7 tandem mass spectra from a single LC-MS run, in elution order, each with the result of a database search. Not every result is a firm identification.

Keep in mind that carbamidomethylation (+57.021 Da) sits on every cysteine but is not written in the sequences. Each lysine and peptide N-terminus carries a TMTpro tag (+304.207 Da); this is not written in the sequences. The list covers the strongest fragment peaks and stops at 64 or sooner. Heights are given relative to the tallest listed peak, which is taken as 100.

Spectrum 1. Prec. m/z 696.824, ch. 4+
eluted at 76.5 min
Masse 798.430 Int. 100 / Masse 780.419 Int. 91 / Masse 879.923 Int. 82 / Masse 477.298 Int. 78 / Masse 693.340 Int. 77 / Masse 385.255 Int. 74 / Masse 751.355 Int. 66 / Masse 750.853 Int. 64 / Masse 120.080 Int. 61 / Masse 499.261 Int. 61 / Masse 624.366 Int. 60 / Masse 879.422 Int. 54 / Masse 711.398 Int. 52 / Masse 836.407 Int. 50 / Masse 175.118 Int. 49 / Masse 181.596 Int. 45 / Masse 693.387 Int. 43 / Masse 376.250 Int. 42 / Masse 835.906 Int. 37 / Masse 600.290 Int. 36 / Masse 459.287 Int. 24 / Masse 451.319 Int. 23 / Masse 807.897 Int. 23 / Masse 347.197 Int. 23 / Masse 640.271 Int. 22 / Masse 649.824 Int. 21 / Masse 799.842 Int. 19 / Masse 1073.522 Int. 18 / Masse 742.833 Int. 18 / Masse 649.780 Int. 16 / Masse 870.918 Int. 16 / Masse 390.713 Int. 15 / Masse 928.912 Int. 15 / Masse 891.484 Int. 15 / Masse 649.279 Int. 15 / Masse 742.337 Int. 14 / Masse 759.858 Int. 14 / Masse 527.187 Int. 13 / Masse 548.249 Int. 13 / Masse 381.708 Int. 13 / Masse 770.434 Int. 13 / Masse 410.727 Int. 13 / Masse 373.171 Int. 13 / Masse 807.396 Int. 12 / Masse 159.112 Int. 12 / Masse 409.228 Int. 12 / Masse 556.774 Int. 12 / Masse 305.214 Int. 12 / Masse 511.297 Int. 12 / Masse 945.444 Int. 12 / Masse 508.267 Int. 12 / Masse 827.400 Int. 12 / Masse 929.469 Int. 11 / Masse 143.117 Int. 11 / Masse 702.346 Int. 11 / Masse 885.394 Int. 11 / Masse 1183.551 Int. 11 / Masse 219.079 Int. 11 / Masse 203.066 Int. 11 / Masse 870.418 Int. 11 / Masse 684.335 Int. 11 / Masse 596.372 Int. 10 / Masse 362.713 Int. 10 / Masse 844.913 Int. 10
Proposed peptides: {"ATFSSMSGLDSVSDSGEGRGS(+79.97)PLR": "98%"}
Calculated monoisotopic mass: 2783.2758 Da
Order not shown by the fragments: S7-G8, D10-V12, S13-D14, S15-S21, P22-L23
Annotated peaks: 120.08 is imm. F, 175.12 is y1, 203.07 is int(DS), 219.08 is int(SM), 305.21 is whole tag, 362.71 is y7-H3PO4^2, 373.17 is int(SGLD), 376.25 is b1, 385.26 is y3, 459.29 is b2-H2O, 477.30 is b2, 499.26 is y10-H3PO4^2, 511.30 is y5-H3PO4, 548.25 is y10^2, 556.77 is y11-H3PO4^2, 596.37 is a3, 600.29 is y12-H3PO4^2, 624.37 is b3, 640.27 is y12-H2O^2, 649.28 is y12^2, 649.78 is y12^2 iso1, 649.82 is y13-H3PO4^2, 693.34 is y14-H3PO4^2, 693.39 is b4-H2O, 711.40 is b4, 750.85 is y15-H3PO4^2, 751.36 is y15-H3PO4^2 iso1, 770.43 is a5, 780.42 is b5-H2O, 798.43 is b5, 799.84 is y15^2, 807.40 is y16-H3PO4^2, 807.90 is y16-H3PO4^2 iso1, 835.91 is y17-H3PO4^2, 836.41 is y17-H3PO4^2 iso1, 879.42 is y18-H3PO4^2, 879.92 is y18-H3PO4^2 iso1, 929.47 is b6, 1073.52 is b8

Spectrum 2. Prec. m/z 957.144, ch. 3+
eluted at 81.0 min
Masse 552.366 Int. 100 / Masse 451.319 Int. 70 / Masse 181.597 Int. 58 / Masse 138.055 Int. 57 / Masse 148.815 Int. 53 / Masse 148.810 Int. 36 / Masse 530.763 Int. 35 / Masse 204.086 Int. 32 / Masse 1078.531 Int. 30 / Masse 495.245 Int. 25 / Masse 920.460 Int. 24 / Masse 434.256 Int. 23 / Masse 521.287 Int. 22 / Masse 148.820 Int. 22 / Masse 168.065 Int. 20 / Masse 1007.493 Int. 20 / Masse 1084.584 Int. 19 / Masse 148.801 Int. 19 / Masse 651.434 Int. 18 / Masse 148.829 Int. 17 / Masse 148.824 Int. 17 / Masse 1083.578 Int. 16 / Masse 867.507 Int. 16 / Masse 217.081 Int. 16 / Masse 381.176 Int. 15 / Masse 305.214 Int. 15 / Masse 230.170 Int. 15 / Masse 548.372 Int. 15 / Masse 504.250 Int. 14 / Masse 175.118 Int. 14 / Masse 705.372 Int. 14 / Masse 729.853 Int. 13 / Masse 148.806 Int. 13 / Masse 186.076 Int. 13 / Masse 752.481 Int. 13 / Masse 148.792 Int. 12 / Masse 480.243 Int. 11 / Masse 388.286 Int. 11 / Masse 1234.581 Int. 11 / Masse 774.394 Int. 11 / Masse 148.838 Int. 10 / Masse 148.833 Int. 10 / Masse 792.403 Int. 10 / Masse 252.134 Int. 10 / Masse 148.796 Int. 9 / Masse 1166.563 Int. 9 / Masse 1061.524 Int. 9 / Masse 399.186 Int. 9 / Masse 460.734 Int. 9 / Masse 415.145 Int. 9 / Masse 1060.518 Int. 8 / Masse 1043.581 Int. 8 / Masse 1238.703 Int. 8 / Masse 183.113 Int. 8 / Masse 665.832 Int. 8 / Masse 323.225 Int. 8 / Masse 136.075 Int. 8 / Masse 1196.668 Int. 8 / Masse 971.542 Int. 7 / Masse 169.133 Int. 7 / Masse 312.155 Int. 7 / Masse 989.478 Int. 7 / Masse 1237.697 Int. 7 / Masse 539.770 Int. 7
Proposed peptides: {"ESPSSQSASS(+79.97)LEVLSEDTVTK": "60%", "ESPSSQSAS(+79.97)SLEVLSEDTVTK": "35%"}
Positional isomers that this scan does not fully resolve.
Annotated peaks under the best match: 305.21 is whole tag, 434.26 is b1, 451.32 is y1, 521.29 is b2, 552.37 is y2, 651.43 is y3, 705.37 is b4, 752.48 is y4, 774.39 is b5-H2O, 792.40 is b5, 867.51 is y5, 920.46 is b6, 989.48 is b7-H2O, 1007.49 is b7, 1060.52 is b8-H2O, 1061.52 is b8-H2O iso1, 1078.53 is b8, 1083.58 is y7, 1084.58 is y7 iso1, 1166.56 is y19-NH3^2, 1196.67 is y8, 1234.58 is b10-H3PO4

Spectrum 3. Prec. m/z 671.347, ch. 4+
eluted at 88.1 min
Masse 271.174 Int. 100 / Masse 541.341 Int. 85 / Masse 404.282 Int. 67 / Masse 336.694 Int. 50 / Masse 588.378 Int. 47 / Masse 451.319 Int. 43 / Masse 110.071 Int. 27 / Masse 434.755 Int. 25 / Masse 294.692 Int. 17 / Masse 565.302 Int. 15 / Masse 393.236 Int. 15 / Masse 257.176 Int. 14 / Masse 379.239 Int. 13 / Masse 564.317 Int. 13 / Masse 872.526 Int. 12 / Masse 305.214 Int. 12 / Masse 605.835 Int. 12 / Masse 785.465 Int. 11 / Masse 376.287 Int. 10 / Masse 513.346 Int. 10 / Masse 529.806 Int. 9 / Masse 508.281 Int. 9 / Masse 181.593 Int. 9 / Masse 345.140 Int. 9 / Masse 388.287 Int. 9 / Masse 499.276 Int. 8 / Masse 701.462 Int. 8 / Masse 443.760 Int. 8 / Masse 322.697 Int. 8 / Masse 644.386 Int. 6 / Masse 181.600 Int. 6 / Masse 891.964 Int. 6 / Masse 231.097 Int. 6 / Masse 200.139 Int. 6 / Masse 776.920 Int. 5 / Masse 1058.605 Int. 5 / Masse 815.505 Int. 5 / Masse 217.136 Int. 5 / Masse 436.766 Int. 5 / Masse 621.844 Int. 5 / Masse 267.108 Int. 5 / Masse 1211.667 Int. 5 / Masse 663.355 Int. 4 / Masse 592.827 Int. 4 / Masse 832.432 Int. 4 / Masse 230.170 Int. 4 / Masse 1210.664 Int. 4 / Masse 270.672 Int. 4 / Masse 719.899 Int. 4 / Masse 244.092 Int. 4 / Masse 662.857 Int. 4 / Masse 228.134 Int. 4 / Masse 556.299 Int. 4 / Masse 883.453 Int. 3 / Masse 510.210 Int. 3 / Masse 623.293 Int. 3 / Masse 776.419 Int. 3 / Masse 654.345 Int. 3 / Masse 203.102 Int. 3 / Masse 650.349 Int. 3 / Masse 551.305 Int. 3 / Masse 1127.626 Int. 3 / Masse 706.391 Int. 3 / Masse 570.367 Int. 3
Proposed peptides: {"VHMITENINTS(+79.97)WGNIHK": "95%"}
Calculated monoisotopic mass: 2681.3646 Da
Order not shown by the fragments: N9-S11
Annotated peaks: 110.07 is imm. H, 200.14 is int(NI-CO), 203.10 is int(TE-CO), 228.13 is int(NI), 231.10 is int(TE), 244.09 is int(EN), 271.17 is b2^2, 294.69 is y2^2, 305.21 is whole tag, 336.69 is b3^2, 345.14 is int(TEN), 376.29 is a1, 393.24 is b4^2, 404.28 is b1, 434.76 is b5-H2O^2, 436.77 is y5^2, 443.76 is b5^2, 451.32 is y1, 499.28 is b6-H2O^2, 508.28 is b6^2, 513.35 is a2, 529.81 is y6^2, 541.34 is b2, 556.30 is b7-H2O^2, 564.32 is y7-H3PO4^2, 565.30 is b7^2, 570.37 is y2-H2O, 588.38 is y2, 621.84 is b8^2, 644.39 is a3, 701.46 is y3, 785.47 is b4, 815.51 is y4, 872.53 is y5, 1058.61 is y6, 1127.63 is y7-H3PO4

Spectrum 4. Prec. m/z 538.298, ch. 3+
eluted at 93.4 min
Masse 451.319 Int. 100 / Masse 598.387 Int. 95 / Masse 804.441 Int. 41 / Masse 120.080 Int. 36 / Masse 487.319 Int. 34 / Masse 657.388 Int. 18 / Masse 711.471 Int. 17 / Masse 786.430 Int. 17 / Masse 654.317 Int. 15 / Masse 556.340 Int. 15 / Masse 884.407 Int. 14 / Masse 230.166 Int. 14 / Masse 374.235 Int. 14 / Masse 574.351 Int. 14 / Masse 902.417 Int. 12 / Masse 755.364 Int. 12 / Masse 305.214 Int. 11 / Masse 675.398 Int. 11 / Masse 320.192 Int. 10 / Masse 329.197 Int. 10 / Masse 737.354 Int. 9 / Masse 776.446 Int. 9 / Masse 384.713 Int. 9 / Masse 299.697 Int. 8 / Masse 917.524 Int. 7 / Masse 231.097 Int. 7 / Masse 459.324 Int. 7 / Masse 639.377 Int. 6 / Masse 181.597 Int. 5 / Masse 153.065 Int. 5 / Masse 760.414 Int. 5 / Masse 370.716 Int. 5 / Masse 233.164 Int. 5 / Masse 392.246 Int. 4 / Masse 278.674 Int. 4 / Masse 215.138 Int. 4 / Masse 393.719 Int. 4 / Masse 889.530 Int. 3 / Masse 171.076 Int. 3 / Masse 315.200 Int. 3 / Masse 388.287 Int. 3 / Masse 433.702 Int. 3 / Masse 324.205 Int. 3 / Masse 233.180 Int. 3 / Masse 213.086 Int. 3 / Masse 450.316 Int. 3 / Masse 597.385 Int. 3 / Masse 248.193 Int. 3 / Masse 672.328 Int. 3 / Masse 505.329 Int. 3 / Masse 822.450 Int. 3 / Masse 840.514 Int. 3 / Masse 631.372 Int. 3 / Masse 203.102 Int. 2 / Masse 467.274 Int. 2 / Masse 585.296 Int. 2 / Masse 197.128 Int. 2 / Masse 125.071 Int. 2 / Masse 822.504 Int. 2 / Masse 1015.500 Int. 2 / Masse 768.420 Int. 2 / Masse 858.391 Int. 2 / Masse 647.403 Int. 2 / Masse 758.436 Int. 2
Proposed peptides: {"S(+79.97)LSTELFK": "50%", "SLS(+79.97)TELFK": "25%", "SLS(+79.97)TEIFK": "25%"}
Annotated peaks under the best match: 120.08 is imm. F, 203.10 is int(TE-CO), 213.09 is int(TE-H2O), 231.10 is int(TE), 299.70 is y2^2, 305.21 is whole tag, 451.32 is y1, 487.32 is b2-H3PO4, 574.35 is b3-H3PO4, 585.30 is b2, 598.39 is y2, 654.32 is b3-H2O, 672.33 is b3, 675.40 is b4-H3PO4, 711.47 is y3, 755.36 is b4-H2O, 804.44 is b5-H3PO4, 822.50 is y4-H2O, 840.51 is y4, 884.41 is b5-H2O, 902.42 is b5, 917.52 is b6-H3PO4, 1015.50 is b6

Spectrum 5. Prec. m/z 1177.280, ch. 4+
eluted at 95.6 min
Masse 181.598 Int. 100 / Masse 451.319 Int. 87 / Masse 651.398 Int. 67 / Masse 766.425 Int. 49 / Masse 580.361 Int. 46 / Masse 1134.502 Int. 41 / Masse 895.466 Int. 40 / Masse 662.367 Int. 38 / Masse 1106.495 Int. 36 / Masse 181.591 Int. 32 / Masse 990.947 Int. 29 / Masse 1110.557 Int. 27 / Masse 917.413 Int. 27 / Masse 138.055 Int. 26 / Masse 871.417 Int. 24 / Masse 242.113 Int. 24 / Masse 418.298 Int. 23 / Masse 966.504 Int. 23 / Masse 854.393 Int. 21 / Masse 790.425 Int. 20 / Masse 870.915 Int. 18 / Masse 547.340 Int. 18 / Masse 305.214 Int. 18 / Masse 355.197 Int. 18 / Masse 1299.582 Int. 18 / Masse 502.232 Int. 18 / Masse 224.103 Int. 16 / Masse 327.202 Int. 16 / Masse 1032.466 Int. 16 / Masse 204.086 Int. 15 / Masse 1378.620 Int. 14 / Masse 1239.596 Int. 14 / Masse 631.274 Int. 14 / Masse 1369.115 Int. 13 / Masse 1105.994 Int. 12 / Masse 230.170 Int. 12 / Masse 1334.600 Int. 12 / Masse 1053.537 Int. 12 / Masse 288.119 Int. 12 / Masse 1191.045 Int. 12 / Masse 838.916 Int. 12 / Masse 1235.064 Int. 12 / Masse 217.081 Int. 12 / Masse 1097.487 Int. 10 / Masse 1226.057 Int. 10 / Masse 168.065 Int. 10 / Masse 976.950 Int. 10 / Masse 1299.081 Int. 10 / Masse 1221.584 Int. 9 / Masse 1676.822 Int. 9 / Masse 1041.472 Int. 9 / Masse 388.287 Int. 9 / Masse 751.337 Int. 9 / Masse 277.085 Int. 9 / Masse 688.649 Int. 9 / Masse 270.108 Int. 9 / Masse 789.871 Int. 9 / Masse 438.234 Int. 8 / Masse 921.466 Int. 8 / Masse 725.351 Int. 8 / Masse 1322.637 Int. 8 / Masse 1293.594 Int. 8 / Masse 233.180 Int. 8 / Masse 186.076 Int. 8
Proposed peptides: {"LEDQMQEDREEGS(+79.97)FTEGLSEASLPSGLM(+15.99)EGSAEDAEK": "98%"}
Calculated monoisotopic mass: 4705.1069 Da
Order not shown by the fragments: Q6-D8, G12-L23, P24-M28
Annotated peaks: 217.08 is int(SE), 224.10 is int(PSG-H2O), 242.11 is int(PSG), 270.11 is int(TEG-H2O), 277.09 is int(M(+15.99)E), 288.12 is int(TEG), 305.21 is whole tag, 355.20 is int(LPSG), 418.30 is b1, 451.32 is y1, 502.23 is int(PSGLM(+15.99)), 547.34 is b2, 580.36 is y2, 631.27 is int(PSGLM(+15.99)E), 651.40 is y3, 662.37 is b3, 725.35 is b9^2, 766.43 is y4, 789.87 is b10^2, 790.43 is b4, 838.92 is y14-CH4SO^2, 854.39 is b11^2, 870.92 is y14^2, 871.42 is y14^2 iso1, 895.47 is y5, 917.41 is b13-H3PO4^2, 921.47 is b5, 966.50 is y6, 990.95 is b14-H3PO4^2, 1041.47 is b15-H3PO4^2, 1053.54 is y7, 1105.99 is b16-H3PO4^2, 1110.56 is y8, 1134.50 is b17-H3PO4^2, 1191.05 is b18-H3PO4^2, 1221.58 is y9-H2O, 1239.60 is y9, 1293.59 is b8, 1299.08 is b20-H3PO4^2, 1299.58 is b20-H3PO4^2 iso1, 1322.64 is y10-CH4SO, 1334.60 is b21-H3PO4^2, 1676.82 is y14-CH4SO

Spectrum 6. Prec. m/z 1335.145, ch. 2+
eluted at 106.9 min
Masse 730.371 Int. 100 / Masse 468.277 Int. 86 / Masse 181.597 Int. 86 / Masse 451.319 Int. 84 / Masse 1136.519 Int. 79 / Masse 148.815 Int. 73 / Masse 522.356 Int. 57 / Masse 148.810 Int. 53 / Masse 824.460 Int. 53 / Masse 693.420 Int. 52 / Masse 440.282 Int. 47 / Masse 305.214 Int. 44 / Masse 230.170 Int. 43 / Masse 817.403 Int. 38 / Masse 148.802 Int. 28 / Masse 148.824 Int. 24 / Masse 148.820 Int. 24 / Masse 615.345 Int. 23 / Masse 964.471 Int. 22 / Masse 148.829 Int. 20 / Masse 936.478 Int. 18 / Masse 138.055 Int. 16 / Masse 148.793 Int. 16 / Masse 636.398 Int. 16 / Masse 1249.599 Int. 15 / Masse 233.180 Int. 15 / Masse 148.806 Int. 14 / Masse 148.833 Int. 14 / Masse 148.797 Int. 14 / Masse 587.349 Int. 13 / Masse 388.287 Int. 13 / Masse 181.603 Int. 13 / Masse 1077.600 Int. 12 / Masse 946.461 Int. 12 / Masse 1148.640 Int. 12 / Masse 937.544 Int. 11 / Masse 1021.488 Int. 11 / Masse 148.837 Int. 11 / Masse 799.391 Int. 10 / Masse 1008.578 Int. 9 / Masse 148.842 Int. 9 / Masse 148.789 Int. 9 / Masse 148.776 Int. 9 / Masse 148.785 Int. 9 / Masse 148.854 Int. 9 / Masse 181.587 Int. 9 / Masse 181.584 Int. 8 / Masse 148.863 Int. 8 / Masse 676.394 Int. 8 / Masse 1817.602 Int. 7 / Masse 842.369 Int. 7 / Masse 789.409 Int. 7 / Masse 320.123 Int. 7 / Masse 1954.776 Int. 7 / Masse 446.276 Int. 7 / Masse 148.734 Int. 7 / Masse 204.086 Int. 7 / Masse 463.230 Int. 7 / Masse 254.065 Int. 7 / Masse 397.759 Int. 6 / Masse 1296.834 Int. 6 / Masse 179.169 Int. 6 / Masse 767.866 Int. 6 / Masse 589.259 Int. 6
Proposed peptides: {"YFDSFGDLSSAS(+79.97)AIMGNAK": "95%"}
Calculated monoisotopic mass: 2668.2741 Da
Order not shown by the fragments: S9-S12
Annotated peaks: 305.21 is whole tag, 320.12 is int(FGD), 440.28 is a1, 451.32 is y1, 468.28 is b1, 522.36 is y2, 587.35 is a2, 615.35 is b2, 636.40 is y3, 676.39 is y4-NH3, 693.42 is y4, 730.37 is b3, 789.41 is a4, 799.39 is b4-H2O, 817.40 is b4, 824.46 is y5, 936.48 is a5, 937.54 is y6, 946.46 is b5-H2O, 964.47 is b5, 1008.58 is y7, 1021.49 is b6, 1077.60 is y8-H3PO4, 1136.52 is b7, 1148.64 is y9-H3PO4, 1249.60 is b8

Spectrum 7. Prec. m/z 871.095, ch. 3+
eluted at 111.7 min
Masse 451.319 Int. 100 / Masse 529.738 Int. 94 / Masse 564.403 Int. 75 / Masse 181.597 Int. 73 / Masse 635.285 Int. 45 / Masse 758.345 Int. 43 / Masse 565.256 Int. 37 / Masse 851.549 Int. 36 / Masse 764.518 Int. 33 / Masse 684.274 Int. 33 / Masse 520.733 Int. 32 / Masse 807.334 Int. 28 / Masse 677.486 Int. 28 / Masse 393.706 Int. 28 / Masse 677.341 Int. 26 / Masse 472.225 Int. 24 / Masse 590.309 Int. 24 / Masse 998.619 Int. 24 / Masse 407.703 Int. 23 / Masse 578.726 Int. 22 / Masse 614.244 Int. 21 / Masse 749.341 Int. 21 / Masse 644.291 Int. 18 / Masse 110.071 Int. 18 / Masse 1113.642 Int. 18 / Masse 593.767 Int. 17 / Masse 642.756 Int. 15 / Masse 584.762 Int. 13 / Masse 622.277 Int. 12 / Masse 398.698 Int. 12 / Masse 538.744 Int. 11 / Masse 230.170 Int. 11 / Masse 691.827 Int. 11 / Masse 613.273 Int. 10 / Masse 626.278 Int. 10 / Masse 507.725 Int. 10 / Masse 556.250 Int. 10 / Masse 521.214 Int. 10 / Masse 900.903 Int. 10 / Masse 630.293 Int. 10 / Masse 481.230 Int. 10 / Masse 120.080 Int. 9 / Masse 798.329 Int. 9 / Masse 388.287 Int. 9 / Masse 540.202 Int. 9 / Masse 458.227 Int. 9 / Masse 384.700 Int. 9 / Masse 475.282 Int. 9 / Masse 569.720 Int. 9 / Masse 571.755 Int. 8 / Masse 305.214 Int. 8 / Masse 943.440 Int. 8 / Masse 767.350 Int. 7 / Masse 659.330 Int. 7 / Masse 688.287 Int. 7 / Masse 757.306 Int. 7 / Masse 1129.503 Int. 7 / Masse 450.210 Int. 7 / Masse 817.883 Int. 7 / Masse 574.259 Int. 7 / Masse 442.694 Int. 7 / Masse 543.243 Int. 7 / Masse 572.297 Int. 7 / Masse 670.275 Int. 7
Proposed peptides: {"T(+79.97)SDSHEDAGTLDFSSLLK": "90%", "TS(+79.97)DSHEDAGTLDFSSLLK": "10%"}
Positional isomers that this scan does not fully resolve.
Calculated monoisotopic mass: 2610.2711 Da
Order not shown by the fragments: T1-D3, S4-E6, T10-L11
Annotated peaks under the best match: 110.07 is imm. H, 120.08 is imm. F, 305.21 is whole tag, 407.70 is b5-H3PO4^2, 451.32 is y1, 472.23 is b6-H3PO4^2, 475.28 is b2-H3PO4, 521.21 is b6^2, 529.74 is b7-H3PO4^2, 564.40 is y2, 565.26 is b8-H3PO4^2, 569.72 is b7-H2O^2, 578.73 is b7^2, 590.31 is b3-H3PO4, 593.77 is b9-H3PO4^2, 614.24 is b8^2, 642.76 is b9^2, 644.29 is b10-H3PO4^2, 670.28 is b3-H2O, 677.34 is b4-H3PO4, 677.49 is y3, 684.27 is b10-H2O^2, 688.29 is b3, 757.31 is b4-H2O, 758.35 is b12-H3PO4^2, 764.52 is y4, 798.33 is b12-H2O^2, 807.33 is b12^2, 851.55 is y5, 943.44 is b6-H3PO4, 998.62 is y6, 1113.64 is y7, 1129.50 is b8-H3PO4

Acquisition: The sample was sourced from Mus musculus. Sample details: strain: Collaborative Cross strains (mixed in multiplex); material: heart; treatment: fasted 6 hours; extract: Fe-NTA phosphopeptide enrichment; multiplexed samples: male and female mice of 58 Collaborative Cross strains plus pooled reference. The proteins were cleaved with trypsin. Note that fragmentation was by HCD.